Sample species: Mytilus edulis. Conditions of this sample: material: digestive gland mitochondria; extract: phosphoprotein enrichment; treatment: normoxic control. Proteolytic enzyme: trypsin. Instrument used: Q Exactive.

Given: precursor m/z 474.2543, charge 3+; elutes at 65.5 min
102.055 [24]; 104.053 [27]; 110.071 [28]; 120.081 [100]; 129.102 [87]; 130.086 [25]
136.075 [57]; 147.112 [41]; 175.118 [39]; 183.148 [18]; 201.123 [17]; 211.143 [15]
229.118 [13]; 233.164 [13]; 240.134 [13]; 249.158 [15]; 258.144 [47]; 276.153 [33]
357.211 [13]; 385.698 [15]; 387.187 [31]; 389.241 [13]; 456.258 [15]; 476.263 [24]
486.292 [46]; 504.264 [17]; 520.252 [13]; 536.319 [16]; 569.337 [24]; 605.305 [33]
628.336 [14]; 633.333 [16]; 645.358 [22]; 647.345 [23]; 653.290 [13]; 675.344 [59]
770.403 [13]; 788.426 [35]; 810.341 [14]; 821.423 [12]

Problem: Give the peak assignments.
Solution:
m/z 120.081: F immonium
m/z 129.102: y1-H2O
m/z 675.344: b5
m/z 258.144: y2-H2O
m/z 486.292: y4
m/z 147.112: y1
m/z 788.426: b6
m/z 276.153: y2
m/z 104.053: M immonium
m/z 130.086: y1-NH3
m/z 102.055: E immonium
m/z 647.345: a5
m/z 183.148: PL-CO internal
m/z 633.333: y5
m/z 211.143: PL internal
m/z 628.336: y10-H2O++
m/z 389.241: y3
m/z 233.164: a2

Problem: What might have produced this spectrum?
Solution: FIREEIM(+15.99)PLEK
Confidence: 99%

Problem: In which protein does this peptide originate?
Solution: ACAD10 (MEDL_20505, A0A8S3RDY9), residues 114 to 124; it is shared, with other genes numbering 1.

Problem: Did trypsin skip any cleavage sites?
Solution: Yes, 1; the enzyme did not cut after R3.

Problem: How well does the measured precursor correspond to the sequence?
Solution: The expected m/z is 474.2550, making the error -1.5 ppm.

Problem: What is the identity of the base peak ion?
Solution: m/z 120.081 is labelled F immonium, which refers to the immonium ion of phenylalanine.